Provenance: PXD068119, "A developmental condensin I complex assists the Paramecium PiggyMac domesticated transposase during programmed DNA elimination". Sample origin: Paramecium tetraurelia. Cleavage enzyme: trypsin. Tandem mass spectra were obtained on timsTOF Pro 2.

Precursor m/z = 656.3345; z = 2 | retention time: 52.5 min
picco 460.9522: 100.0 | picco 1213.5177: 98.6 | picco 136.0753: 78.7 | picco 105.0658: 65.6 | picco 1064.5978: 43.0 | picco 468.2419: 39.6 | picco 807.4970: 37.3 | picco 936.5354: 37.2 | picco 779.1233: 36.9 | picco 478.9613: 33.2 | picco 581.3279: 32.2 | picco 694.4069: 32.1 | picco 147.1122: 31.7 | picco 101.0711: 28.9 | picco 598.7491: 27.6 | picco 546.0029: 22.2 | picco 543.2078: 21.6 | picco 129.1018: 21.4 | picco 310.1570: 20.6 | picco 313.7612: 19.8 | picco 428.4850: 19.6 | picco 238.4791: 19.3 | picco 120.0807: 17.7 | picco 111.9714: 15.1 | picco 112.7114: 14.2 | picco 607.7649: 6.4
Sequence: SC[+57.0215]QELLLSYAK (0.99)
Calculated mass: 1310.6540 Da | Error: +0.3 ppm | Cleavages seen: 7 of 10 | Measured neutral mass: 1310.654 Da | Residues the ladder does not order: S1-C2, S8-A10
Fragment ions: 136.0753 Imm-Y, 1064.5978 y9, 468.2419 y4, 807.4970 y7, 936.5354 y8, 581.3279 y5, 694.4069 y6, 147.1122 y1, 101.0711 Imm-Q, 129.1018 y1-H2O